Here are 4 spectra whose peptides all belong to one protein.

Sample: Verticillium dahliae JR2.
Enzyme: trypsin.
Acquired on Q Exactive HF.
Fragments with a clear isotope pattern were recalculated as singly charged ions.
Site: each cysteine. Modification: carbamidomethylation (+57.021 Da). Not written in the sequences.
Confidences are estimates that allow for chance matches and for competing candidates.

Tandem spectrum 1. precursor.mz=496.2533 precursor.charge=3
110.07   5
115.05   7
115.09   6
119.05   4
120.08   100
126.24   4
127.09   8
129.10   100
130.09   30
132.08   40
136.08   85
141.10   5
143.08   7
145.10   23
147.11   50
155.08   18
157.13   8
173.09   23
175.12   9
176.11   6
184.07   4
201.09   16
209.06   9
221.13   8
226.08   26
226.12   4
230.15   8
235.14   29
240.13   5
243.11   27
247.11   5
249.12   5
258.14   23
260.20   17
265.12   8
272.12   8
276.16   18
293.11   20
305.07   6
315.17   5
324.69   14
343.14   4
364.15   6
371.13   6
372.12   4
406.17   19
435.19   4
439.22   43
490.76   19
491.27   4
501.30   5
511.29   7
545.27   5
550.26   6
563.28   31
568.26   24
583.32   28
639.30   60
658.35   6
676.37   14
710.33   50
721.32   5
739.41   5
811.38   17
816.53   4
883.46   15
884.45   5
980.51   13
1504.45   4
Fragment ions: 147.11 -> y1 +K, 276.16 -> y2 +E, 439.22 -> y3 +Y, 568.26 -> y4 +E, 639.30 -> y5 +A, 710.33 -> y6 +A, 811.38 -> y7 +T, 249.12 -> b2 +FT, 563.28 -> b5 +KGE, 676.37 -> b6 +I, 129.10 -> y1-H2O, 130.09 -> y1-NH3, 258.14 -> y2-H2O, 550.26 -> y4-H2O, 545.27 -> b5-H2O, 658.35 -> b6-H2O, 221.13 -> a2, 115.09 -> AA-CO internal, 143.08 -> AA internal, 145.10 -> TA-CO internal, 155.08 -> TA-H2O internal, 173.09 -> TA internal, 201.09 -> AE internal, 230.15 -> TK internal, 265.12 -> EY-CO internal, 272.12 -> AAE internal, 293.11 -> EY internal, 315.17 -> KGE internal, 364.15 -> AEY internal, 435.19 -> AAEY internal, 120.08 -> Imm-F, 136.08 -> Imm-Y
Interpretation: FTKGEITAAEYEK
Probability: 99%

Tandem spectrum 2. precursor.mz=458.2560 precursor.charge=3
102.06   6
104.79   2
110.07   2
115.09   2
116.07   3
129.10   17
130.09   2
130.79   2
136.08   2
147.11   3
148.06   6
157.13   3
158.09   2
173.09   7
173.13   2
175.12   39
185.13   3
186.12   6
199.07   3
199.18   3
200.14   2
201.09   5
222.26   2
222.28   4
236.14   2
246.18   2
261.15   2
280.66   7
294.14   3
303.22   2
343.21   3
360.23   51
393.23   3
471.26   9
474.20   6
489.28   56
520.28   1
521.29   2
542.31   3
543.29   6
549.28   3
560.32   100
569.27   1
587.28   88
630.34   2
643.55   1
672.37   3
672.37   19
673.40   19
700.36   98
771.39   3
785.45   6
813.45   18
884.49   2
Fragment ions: 175.12 -> y1 +R, 303.22 -> y2 +K, 360.23 -> y3 +G, 489.28 -> y4 +E, 560.32 -> y5 +A, 280.66 -> y5 2+, 673.40 -> y6 +L, 630.34 -> y11 2+, 587.28 -> b5, 294.14 -> b5 2+, 700.36 -> b6 +L, 813.45 -> b7 +L, 884.49 -> b8 +A, 158.09 -> y1-NH3, 343.21 -> y3-NH3, 471.26 -> y4-H2O, 236.14 -> y4-H2O 2+, 542.31 -> y5-H2O, 543.29 -> y5-NH3, 569.27 -> b5-H2O, 173.13 -> a2, 672.37 -> a6, 785.45 -> a7, 157.13 -> LA-CO internal, 173.09 -> AE-CO internal, 185.13 -> LA internal, 186.12 -> GK internal, 201.09 -> AE internal, 474.20 -> SRDD internal, 102.06 -> Imm-E
Interpretation: LSRDDLLAEGKR
Probability: 99%

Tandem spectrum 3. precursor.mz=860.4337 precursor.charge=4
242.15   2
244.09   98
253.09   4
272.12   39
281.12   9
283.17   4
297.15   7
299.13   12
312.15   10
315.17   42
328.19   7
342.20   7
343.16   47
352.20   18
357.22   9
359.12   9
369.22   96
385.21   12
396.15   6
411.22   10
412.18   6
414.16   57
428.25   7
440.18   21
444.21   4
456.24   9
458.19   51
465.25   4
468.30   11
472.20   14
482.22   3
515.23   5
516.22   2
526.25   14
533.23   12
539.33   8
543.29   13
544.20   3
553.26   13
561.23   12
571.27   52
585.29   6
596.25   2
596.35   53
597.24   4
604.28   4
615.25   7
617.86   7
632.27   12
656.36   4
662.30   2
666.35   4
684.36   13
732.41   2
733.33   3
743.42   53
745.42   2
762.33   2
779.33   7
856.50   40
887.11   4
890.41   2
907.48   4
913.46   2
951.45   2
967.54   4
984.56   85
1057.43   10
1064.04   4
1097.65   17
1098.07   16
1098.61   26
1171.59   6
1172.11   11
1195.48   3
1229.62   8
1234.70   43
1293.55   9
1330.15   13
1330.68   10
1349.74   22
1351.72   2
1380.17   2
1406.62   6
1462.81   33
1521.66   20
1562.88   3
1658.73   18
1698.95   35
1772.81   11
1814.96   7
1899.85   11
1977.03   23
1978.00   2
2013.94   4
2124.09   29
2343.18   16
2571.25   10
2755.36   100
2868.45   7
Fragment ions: 369.22 -> y3 +PPR, 468.30 -> y4 +V, 539.33 -> y5 +A, 596.35 -> y6 +G, 743.42 -> y7 +F, 856.50 -> y8 +L, 984.56 -> y9 +Q, 1097.65 -> y10 +I, 1234.70 -> y11 +H, 617.86 -> y11 2+, 1349.74 -> y12 +D, 1462.81 -> y13 +L, 1698.95 -> y15 +HV, 907.48 -> y16 2+ +D, 1977.03 -> y17 +Y, 2124.09 -> y18 +F, 1098.07 -> y19 2+ +A, 1171.59 -> y20 2+ +F, 2571.25 -> y22 +ND, 2755.36 -> y24 +PS, 2868.45 -> y25 +I, 244.09 -> b3 +DAG, 343.16 -> b4 +V, 458.19 -> b5 +D, 571.27 -> b6 +I, 684.36 -> b7 +I, 352.20 -> y3-NH3, 967.54 -> y9-NH3, 440.18 -> b5-H2O, 553.26 -> b6-H2O, 666.35 -> b7-H2O, 315.17 -> a4, 656.36 -> a7, 242.15 -> IQ internal, 253.09 -> DH internal, 272.12 -> GVD internal, 281.12 -> PSN-H2O internal, 299.13 -> PSN internal, 328.19 -> VDI internal, 342.20 -> DII internal, 385.21 -> GVDI internal, 414.16 -> PSND internal, 465.25 -> DHVL internal, 515.23 -> YDHV internal, 561.23 -> PSNDF internal, 632.27 -> PSNDFA internal
Interpretation: DAGVDIIPSNDFAFYDHVLDHIQLFGAVPPR
Probability: 99%

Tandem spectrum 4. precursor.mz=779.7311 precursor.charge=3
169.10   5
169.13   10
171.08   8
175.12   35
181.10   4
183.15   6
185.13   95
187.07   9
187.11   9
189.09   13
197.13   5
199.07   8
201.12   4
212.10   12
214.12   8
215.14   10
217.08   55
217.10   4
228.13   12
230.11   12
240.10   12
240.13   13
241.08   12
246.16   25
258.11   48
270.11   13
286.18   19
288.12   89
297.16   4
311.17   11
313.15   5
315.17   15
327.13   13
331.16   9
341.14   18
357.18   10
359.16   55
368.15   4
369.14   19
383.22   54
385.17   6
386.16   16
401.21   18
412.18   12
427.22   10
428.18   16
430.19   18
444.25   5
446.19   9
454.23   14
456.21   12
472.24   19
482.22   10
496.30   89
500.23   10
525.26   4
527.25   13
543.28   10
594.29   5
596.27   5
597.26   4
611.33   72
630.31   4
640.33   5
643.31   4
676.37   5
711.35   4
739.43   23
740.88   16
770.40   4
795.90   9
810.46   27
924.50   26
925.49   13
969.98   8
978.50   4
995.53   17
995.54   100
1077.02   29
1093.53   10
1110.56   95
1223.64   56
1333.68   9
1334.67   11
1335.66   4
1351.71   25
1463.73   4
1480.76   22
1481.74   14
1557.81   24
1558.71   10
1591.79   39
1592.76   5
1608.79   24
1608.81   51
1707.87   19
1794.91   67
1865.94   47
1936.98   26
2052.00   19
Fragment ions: 175.12 -> y1 +R, 246.16 -> y2 +A, 383.22 -> y3 +H, 496.30 -> y4 +I, 611.33 -> y5 +D, 739.43 -> y6 +K, 810.46 -> y7 +A, 924.50 -> y8 +N, 995.54 -> y9 +A, 1110.56 -> y10 +D, 1223.64 -> y11 +L, 1351.71 -> y12 +Q, 676.37 -> y12 2+, 1480.76 -> y13 +E, 740.88 -> y13 2+, 1608.81 -> y14 +Q, 1707.87 -> y15 +V, 1794.91 -> y16 +S, 1865.94 -> y17 +A, 1936.98 -> y18 +A, 2052.00 -> y19 +D, 1077.02 -> y20 2+ +T, 185.13 -> b2 +AI, 286.18 -> b3 +T, 401.21 -> b4 +D, 472.24 -> b5 +A, 543.28 -> b6 +A, 630.31 -> b7 +S, 594.29 -> y5-NH3, 978.50 -> y9-NH3, 1093.53 -> y10-NH3, 1333.68 -> y12-H2O, 1334.67 -> y12-NH3, 1463.73 -> y13-NH3, 1591.79 -> y14-NH3, 795.90 -> y14-H2O 2+, 454.23 -> b5-H2O, 525.26 -> b6-H2O, 711.35 -> b8-H2O, 444.25 -> a5, 169.10 -> SV-H2O internal, 187.07 -> DA internal, 187.11 -> SV internal, 189.09 -> TD-CO internal, 197.13 -> IT-H2O internal, 199.07 -> TD-H2O internal, 212.10 -> AAS-H2O internal, 215.14 -> IT internal, 217.08 -> TD internal, 228.13 -> VQ internal, 230.11 -> AAS internal, 240.10 -> QE-H2O internal, 258.11 -> QE internal, 270.11 -> TDA-H2O internal, 288.12 -> TDA internal, 297.16 -> SVQ-H2O internal, 315.17 -> SVQ internal, 357.18 -> VQE internal, 359.16 -> TDAA internal
Interpretation: AITDAASVQEQLDANAKDIHAR
Probability: 99%

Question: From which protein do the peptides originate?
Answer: 5-methyltetrahydropteroyltriglutamate--homocysteine S-methyltransferase (BJF96_g7492, A0A2J8FR33).

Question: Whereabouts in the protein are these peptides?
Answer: LSRDDLLAEGKR (30-41), DAGVDIIPSNDFAFYDHVLDHIQLFGAVPPR (52-82), AITDAASVQEQLDANAKDIHAR (368-389), FTKGEITAAEYEK (455-467).

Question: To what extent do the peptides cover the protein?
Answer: Of the 770 residues in the protein, the peptides cover 78, or 10%.